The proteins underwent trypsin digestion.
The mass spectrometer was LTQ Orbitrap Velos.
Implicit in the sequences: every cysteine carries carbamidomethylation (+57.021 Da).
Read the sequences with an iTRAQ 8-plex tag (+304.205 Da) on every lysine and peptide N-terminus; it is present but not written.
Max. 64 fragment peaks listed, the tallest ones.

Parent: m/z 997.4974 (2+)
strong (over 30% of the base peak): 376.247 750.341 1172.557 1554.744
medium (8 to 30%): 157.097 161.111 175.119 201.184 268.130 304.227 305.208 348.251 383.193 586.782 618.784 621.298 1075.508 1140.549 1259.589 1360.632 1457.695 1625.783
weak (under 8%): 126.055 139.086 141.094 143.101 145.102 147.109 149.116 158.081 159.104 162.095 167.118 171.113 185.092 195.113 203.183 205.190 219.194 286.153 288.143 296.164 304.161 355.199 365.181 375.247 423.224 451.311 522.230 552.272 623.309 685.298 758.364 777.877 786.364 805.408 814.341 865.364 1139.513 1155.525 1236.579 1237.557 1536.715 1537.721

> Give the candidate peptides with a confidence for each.
APPTSPPIDEAYM(ox)ER
Probability: 0.99
Next best: none close

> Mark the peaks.
175.119 y1; 304.161 y2; 685.298 y5; 814.341 y6; 1139.513 y9; 618.784 y10^2+; 376.247 b1; 286.153 y2-18; 621.298 y5-64; 750.341 y6-64; 865.364 y7-64; 1075.508 y9-64; 1172.557 y10-64; 586.782 y10-64^2+; 1259.589 y11-64; 1360.632 y12-64; 1457.695 y13-64; 1554.744 y14-64; 348.251 a1; 383.193 internal PPTS; 423.224 internal PPID

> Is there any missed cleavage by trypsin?
It has none.

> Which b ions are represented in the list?
b1.